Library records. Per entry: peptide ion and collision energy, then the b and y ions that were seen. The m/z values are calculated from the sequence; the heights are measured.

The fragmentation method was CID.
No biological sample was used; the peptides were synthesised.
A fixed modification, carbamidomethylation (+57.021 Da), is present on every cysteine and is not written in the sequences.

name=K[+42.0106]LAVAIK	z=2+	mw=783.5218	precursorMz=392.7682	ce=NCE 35
m/z | Abund | label
----- | ----- | -----
147.113 | 11 | y(1)
260.197 | 6 | y(2)
284.197 | 23 | b(2)
331.234 | 13 | y(3)
355.234 | 17 | b(3)
430.302 | 12 | y(4)
454.302 | 5 | b(4)
501.340 | 100 | y(5)
525.340 | 8 | b(5)
614.424 | 12 | y(6)
638.424 | 13 | b(6)

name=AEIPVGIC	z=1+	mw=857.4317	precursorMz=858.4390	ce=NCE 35
m/z | Abund | label
----- | ----- | -----
314.171 | 1 | b(3)
349.154 | 2 | y(3)
510.292 | 6 | b(5)
545.275 | 100 | y(5)
567.314 | 12 | b(6)
658.359 | 14 | y(6)
680.398 | 62 | b(7)

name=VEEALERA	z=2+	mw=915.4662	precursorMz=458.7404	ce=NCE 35
m/z | Abund | label
----- | ----- | -----
229.118 | 54 | b(2)
246.156 | 8 | y(2)
344.685 | 3 | y(6) 2+
358.161 | 13 | b(3)
375.199 | 26 | y(3)
409.206 | 4 | y(7) 2+
414.217 | 45 | b(7) 2+
429.198 | 14 | b(4)
488.283 | 24 | y(4)
542.282 | 11 | b(5)
559.320 | 29 | y(5)
671.325 | 5 | b(6)
688.362 | 100 | y(6)
817.405 | 5 | y(7)

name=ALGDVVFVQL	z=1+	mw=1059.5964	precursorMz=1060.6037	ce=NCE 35
m/z | Abund | label
----- | ----- | -----
357.177 | 1 | b(4)
456.245 | 4 | b(5)
506.297 | 7 | y(4)
555.314 | 12 | b(6)
605.366 | 7 | y(5)
702.382 | 42 | b(7)
704.434 | 2 | y(6)
801.451 | 100 | b(8)
876.483 | 4 | y(8)
929.509 | 69 | b(9)

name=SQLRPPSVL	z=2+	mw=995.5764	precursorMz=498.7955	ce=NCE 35
m/z | Abund | label
----- | ----- | -----
216.098 | 19 | b(2)
231.170 | 3 | y(2)
329.182 | 8 | b(3)
415.255 | 3 | y(4)
433.248 | 100 | b(8) 2+
455.279 | 1 | y(8) 2+
485.283 | 44 | b(4)
512.308 | 42 | y(5)
668.409 | 17 | y(6)
766.421 | 7 | b(7)
781.493 | 39 | y(7)
865.489 | 16 | b(8)

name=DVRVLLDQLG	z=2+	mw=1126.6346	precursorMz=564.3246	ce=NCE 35
m/z | Abund | label
----- | ----- | -----
189.123 | 2 | y(2)
317.182 | 2 | y(3)
371.204 | 3 | b(3)
432.209 | 9 | y(4)
470.272 | 18 | b(4)
526.809 | 100 | b(9) 2+
545.293 | 7 | y(5)
583.356 | 10 | b(5)
658.377 | 1 | y(6)
696.440 | 20 | b(6)
757.445 | 3 | y(7)
811.467 | 6 | b(7)
913.547 | 1 | y(8)
939.526 | 21 | b(8)